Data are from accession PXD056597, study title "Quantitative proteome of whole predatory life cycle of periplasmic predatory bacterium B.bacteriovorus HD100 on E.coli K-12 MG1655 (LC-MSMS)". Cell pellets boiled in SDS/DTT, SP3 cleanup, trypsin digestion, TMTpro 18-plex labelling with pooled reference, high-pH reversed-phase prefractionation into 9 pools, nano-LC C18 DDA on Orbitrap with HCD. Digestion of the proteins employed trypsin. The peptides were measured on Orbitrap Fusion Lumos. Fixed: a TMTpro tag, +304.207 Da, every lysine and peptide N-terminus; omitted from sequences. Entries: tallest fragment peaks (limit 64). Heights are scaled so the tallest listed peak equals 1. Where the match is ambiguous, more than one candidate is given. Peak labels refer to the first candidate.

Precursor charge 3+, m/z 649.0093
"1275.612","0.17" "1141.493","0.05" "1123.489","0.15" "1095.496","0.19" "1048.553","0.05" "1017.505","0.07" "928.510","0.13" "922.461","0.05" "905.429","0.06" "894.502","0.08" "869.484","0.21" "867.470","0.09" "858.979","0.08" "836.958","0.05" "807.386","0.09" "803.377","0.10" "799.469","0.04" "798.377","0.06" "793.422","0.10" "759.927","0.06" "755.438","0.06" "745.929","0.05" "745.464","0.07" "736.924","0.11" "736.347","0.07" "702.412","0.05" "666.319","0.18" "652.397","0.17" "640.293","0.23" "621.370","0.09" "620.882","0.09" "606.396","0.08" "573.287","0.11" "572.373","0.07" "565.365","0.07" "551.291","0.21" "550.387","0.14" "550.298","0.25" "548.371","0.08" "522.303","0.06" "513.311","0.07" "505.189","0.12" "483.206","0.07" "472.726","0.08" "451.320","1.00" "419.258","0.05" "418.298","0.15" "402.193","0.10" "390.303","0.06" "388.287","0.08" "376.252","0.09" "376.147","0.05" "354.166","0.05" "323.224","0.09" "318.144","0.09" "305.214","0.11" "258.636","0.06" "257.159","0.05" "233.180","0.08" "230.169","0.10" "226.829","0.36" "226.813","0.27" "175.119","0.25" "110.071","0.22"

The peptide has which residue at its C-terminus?
Arginine (R).

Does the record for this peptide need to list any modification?
No reportable modification.

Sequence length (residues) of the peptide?
14 residues in total.

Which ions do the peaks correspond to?
175.119 [y1], 551.291 [y5], 666.319 [y6], 803.377 [y7], 402.193 [y7 2+], 1017.505 [y9], 418.298 [b1], 565.365 [b2], 652.397 [b3], 799.469 [b4], 928.510 [b5], 1275.612 [y11-H2O], 390.303 [a1], 110.071 [imm(H)], 305.214 [whole tag]

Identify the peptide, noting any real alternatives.
1. IFSFELTHDGATFR [almost certain]

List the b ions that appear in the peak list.
b1, b2, b3, b4 and b5.